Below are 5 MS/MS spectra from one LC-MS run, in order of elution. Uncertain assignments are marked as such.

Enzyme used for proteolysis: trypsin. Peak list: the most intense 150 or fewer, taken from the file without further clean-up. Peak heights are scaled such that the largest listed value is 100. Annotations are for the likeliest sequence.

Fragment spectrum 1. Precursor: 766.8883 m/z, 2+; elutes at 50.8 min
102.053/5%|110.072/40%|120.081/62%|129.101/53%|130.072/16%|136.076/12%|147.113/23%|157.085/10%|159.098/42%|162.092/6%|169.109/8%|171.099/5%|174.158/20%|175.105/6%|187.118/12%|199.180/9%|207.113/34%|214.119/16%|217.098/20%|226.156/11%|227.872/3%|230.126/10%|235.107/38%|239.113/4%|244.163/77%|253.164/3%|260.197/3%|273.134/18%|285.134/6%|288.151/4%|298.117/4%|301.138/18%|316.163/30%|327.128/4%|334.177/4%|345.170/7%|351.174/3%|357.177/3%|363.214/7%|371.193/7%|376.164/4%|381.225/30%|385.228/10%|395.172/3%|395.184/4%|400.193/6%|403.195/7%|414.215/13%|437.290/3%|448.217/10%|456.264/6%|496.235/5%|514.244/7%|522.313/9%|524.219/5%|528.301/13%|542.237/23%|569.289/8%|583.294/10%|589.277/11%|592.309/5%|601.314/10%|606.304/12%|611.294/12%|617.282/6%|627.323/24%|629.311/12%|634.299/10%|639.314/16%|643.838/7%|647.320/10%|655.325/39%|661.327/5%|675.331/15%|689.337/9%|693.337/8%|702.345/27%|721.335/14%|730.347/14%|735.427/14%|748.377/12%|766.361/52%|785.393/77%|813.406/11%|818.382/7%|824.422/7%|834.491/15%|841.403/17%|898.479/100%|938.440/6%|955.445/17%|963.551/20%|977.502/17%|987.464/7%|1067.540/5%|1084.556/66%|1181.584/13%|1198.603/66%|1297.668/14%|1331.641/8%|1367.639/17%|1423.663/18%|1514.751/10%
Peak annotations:
  147.11 y1 +K
  244.16 y2 +P
  381.23 y3 +H
  528.30 y4 +F
  785.39 y6 +EQ
  898.48 y7 +L
  1084.56 y8 +W
  1198.60 y9 +N
  1297.67 y10 +V
  235.11 b2 +FS
  334.18 b3 +V
  448.22 b4 +N
  634.30 b5 +W
  693.34 b11++
  129.10 y1-H2O
  226.16 y2-H2O
  363.21 y3-H2O
  1067.54 y8-NH3
  1181.58 y9-NH3
  217.10 b2-H2O
  316.16 b3-H2O
  730.35 b6-NH3
  987.46 b8-NH3
  1367.64 b11-H2O
  207.11 a2
  606.30 a5
  214.12 int(VN)
  285.13 int(FH)
  371.19 int(LEQ)
  414.22 int(NWL)
  542.24 int(EQFH)
  110.07 imm. H
  120.08 imm. F
Rank 1: FSVNWLEQFHPK at M+1 (99%)
Molecular formula: C74H102N18O18; Monoisotopic mass: 1530.7619 Da; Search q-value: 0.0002

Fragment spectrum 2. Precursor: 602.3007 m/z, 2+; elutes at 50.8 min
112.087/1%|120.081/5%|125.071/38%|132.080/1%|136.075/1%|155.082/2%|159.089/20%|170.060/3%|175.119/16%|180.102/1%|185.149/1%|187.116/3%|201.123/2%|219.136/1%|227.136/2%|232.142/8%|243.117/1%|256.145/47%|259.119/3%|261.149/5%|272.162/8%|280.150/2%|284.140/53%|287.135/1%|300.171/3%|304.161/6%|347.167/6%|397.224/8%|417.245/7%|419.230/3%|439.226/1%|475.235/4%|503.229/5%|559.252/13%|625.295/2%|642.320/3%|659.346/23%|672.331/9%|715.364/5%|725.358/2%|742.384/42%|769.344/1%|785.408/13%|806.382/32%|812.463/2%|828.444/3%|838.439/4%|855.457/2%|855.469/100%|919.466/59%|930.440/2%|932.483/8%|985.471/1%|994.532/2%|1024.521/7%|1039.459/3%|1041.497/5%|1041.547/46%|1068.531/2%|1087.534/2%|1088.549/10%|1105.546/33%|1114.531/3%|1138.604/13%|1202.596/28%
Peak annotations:
  175.12 y1 +R
  304.16 y2 +E
  417.25 y3 +L
  559.25 b5
  672.33 b6 +I
  287.14 y2-NH3
  769.34 b7-H2O
  112.09 imm. R-NH3
Rank 1: DTARDIDLER (80%)

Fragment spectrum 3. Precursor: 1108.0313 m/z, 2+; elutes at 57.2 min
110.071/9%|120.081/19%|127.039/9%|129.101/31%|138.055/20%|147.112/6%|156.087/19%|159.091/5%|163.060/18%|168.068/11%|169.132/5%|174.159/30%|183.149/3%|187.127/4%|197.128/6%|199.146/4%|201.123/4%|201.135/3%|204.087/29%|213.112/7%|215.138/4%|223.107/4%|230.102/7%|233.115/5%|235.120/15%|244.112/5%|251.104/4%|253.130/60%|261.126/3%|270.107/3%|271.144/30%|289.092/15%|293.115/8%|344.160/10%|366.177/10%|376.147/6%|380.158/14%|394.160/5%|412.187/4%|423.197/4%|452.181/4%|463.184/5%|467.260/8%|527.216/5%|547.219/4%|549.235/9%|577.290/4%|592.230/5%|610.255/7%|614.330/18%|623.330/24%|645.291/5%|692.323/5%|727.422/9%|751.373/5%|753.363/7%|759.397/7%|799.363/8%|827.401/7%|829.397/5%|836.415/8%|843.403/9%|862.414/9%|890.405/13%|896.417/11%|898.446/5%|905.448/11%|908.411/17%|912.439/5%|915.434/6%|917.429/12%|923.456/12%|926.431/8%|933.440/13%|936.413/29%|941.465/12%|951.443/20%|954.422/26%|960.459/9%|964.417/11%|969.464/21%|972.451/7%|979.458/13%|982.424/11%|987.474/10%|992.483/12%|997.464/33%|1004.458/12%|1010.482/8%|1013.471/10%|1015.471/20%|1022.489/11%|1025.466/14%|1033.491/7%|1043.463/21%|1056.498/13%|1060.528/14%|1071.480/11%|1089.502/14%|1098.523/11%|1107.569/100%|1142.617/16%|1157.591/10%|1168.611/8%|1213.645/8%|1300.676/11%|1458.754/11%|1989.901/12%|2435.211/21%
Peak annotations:
  253.13 y2 +PH
  467.26 y4 +TL
  614.33 y5 +F
  727.42 y6 +I
  1142.62 y11
  1213.65 y12 +A
  1300.68 y13 +S
  1458.75 y15 +GT
  527.22 b4
  235.12 y2-H2O
  380.16 b3-H2O
  610.26 b5-H2O
  110.07 imm. H
  120.08 imm. F
Rank 1: FSYETEGTSASGATVIFTLPH (90%)
Molecular formula: C100H147N23O34; Monoisotopic mass: 2214.0481 Da; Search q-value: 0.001

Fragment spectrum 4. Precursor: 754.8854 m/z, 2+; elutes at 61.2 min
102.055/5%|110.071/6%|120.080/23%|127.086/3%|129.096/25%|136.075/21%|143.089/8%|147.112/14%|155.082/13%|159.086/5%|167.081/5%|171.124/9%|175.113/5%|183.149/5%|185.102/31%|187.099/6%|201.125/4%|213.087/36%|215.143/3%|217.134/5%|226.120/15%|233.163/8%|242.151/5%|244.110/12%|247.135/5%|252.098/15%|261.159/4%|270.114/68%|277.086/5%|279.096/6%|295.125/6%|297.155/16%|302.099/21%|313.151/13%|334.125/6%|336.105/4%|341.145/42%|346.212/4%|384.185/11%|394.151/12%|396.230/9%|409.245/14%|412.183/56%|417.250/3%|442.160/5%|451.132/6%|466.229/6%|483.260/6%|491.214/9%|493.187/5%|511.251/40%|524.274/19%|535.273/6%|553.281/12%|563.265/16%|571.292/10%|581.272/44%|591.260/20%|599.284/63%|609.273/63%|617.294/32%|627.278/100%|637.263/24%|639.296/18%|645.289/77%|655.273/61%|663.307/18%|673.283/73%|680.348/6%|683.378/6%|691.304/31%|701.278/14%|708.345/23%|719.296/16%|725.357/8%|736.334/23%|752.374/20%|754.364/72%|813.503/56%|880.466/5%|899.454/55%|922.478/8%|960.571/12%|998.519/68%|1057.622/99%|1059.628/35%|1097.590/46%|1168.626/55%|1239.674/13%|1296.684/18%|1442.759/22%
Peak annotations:
  147.11 y1 +K
  409.25 y3 +YV
  524.27 y4 +D
  639.30 y5 +N(+0.98)
  752.37 y6 +I
  899.45 y7 +F
  998.52 y8 +V
  1097.59 y9 +V
  1168.63 y10 +A
  1239.67 y11 +A
  1296.68 y12 +G
  213.09 b2 +DP
  341.15 b4 +GA
  412.18 b5 +A
  511.25 b6 +V
  252.10 b3-H2O
  313.15 a4
  384.19 a5
  483.26 a6
  226.12 int(PGA)
  242.15 int(AAV)
  297.16 int(PGAA)
  346.21 int(VVF)
  417.25 int(AVVF)
  491.21 int(FIN(+0.98)D)
  120.08 imm. F
  136.08 imm. Y
Rank 1: DPGAAVVFIN(+0.98)DYVK (99%)
Molecular formula: C70H105N15O22; Monoisotopic mass: 1507.7559 Da; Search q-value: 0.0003

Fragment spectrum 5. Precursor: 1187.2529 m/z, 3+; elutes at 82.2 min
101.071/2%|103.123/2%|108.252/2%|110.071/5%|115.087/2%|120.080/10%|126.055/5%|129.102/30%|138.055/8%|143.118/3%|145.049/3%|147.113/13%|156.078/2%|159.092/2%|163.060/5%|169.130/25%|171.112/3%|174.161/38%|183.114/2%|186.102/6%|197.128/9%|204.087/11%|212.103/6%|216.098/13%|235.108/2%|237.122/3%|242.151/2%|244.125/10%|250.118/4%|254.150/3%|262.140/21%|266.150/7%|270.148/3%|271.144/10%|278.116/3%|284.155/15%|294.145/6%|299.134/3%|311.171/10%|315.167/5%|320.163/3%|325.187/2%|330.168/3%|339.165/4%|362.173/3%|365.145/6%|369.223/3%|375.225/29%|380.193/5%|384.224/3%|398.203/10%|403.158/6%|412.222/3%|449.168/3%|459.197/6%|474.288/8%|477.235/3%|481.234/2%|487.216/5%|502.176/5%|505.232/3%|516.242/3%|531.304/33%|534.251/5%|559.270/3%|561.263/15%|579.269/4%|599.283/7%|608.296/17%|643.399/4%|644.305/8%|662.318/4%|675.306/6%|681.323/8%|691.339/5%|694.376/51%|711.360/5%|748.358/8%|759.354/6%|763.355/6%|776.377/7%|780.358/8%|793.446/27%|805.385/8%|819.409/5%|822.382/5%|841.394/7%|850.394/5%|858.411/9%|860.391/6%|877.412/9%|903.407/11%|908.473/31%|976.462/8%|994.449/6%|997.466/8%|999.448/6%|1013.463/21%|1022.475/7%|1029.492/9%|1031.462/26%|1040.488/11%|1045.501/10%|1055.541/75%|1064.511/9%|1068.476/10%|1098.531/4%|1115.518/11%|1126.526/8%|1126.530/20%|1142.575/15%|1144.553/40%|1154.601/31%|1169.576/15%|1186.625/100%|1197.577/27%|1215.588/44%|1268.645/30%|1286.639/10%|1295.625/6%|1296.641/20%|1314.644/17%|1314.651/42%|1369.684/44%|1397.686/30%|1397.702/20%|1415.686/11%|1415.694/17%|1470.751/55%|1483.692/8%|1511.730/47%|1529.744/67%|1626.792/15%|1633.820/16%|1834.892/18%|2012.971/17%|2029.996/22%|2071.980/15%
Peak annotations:
  147.11 y1 +K
  262.14 y2 +D
  375.23 y3 +I
  474.29 y4 +V
  531.30 y5 +G
  694.38 y6 +Y
  793.45 y7 +V
  908.47 y8 +D
  1055.54 y9 +F
  1154.60 y10 +V
  1268.65 y11 +N
  1369.68 y12 +T
  1470.75 y13 +T
  1633.82 y14 +Y
  1834.89 y16 +SN
  1397.70 y25++
  505.23 b4
  903.41 b7 +FNH
  1031.46 b8 +Q
  516.24 b8++
  1144.55 b9 +L
  1215.59 b10 +A
  608.30 b10++
  1314.65 b11 +V
  1415.69 b12 +T
  1529.74 b13 +N
  1626.79 b14 +P
  1045.50 b18++
  129.10 y1-H2O
  244.13 y2-H2O
  2012.97 y18-H2O
  1064.51 y19-NH3++
  487.22 b4-H2O
  1013.46 b8-H2O
  1126.53 b9-H2O
  1197.58 b10-H2O
  599.28 b10-H2O++
  1296.64 b11-H2O
  1397.69 b12-H2O
  1511.73 b13-H2O
  805.39 b14-NH3++
  2071.98 b18-H2O
  330.17 a3
  477.24 a4
  143.12 int(AV-CO)
  171.11 int(AV)
  197.13 int(PV)
  212.10 int(NP)
  216.10 int(TN)
  242.15 int(QL)
  250.12 int(NY-CO)
  278.12 int(NY)
  311.17 int(NPV)
  315.17 int(VTN)
  320.16 int(VYG)
  362.17 int(VFD)
  365.15 int(SNY)
  398.20 int(NPVS)
  412.22 int(VTNP)
  662.32 int(PVSNYT)
  101.07 imm. Q
  110.07 imm. H
  120.08 imm. F
Rank 1: EN(+0.98)LFFNHQLAVTNPVSNYTTNVFDVYGVIDK (90%); ENLFFN(+0.98)HQLAVTNPVSNYTTNVFDVYGVIDK (5%)
The peaks do not settle the modification site.
Molecular formula: C163H239N39O51; Monoisotopic mass: 3558.7307 Da; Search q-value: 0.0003